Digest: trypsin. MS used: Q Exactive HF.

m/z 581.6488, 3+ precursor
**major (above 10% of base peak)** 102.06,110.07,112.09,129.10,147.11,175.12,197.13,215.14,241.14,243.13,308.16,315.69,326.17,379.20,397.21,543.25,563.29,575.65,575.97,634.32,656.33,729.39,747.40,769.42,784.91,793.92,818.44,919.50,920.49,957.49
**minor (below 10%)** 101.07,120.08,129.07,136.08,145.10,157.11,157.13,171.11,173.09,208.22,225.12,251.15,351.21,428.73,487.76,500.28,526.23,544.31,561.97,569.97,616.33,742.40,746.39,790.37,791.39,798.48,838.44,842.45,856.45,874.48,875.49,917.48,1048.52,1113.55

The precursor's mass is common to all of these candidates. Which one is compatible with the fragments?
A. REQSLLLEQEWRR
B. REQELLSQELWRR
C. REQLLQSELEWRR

REQELLSQELWRR, labeled B.

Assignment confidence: 99%
Explained peaks: 101.07 -> imm(Q); 102.06 -> imm(E); 112.09 -> imm(R-NH3); 157.11 -> y1-H2O; 175.12 -> y1; 315.69 -> y4++; 428.73 -> b7++; 487.76 -> y7++; 500.28 -> y3-NH3; 526.23 -> b4-NH3; 543.25 -> b4; 544.31 -> y8++; 575.65 -> precursor-H2O+++; 575.97 -> precursor-NH3+++; 656.33 -> b5; 729.39 -> y11++; 742.40 -> y5-NH3; 769.42 -> b6; 784.91 -> b12++; 793.92 -> y12++; 838.44 -> b7-H2O; 856.45 -> b7; 957.49 -> y7-NH3; 1113.55 -> b9
Probably co-isolated: EITALAPSTMK, 2+, precursor 581.31. Ions: 147.11 -> y1; 243.13 -> b2; 379.20 -> y3; 563.29 -> y5; 634.32 -> y6; 818.44 -> y8